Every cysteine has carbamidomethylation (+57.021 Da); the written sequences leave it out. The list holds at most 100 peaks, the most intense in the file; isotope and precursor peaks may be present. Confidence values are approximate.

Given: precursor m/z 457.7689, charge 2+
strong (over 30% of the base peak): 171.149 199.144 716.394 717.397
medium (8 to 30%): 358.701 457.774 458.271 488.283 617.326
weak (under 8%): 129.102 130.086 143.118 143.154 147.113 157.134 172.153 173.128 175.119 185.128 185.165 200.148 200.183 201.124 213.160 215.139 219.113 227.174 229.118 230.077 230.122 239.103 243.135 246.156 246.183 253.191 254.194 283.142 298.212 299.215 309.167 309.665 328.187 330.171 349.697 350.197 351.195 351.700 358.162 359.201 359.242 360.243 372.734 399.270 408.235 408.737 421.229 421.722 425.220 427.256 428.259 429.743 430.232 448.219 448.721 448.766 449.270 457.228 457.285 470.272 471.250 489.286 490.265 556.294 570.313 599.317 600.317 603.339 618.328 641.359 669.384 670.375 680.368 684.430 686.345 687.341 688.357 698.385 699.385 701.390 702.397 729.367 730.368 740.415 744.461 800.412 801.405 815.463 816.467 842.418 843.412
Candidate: VVVEELAR [confident]
Chemical formula: C40H71N11O13; Monoisotopic mass: 913.5233 Da; Precursor error: -0.0 ppm; Share of listed intensity explained: 85%; Bonds covered: 7 of 7; Stretches of unproven order: none
Annotated peaks: 716.394 y6+; 199.144 b2+; 171.149 a2+; 717.397 y6+ M+1; 617.326 y5+; 358.701 y6++; 488.283 y4+; 618.328 y5+ M+1; 298.212 b3+; 815.463 y7+; 359.201 y6++ M+1; 200.148 b2+ M+1; 229.118 VE internal; 172.153 a2+ M+1; 408.235 y7++; 359.242 y3+; 489.286 y4+ M+1; 816.467 y7+ M+1; 246.156 y2+; 457.228 VVEE internal; 175.119 y1+; 427.256 b4+; 201.124 VE-CO internal; 408.737 y7++ M+1; 599.317 y5-H2O+; 299.215 b3+ M+1; 358.162 VEE internal; 328.187 VVE internal; 349.697 y6-H2O++; 556.294 b5+; 360.243 y3+ M+1; 215.139 EL-CO internal; 698.385 y6-H2O+; 669.384 b6+; 185.128 LA internal; 448.766 precursor-H2O++; 157.134 LA-CO internal; 428.259 b4+ M+1; 600.317 y5-H2O+ M+1; 230.122 VE internal M+1; 243.135 EL internal; 699.385 y6-H2O+ M+1; 470.272 y4-H2O+; 740.415 b7+; 350.197 y6-H2O++ M+1; 309.167 y5++

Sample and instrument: Recorded for this sample: run type: standard. The data were collected using HCD fragmentation. Origin: chemical peptide synthesis.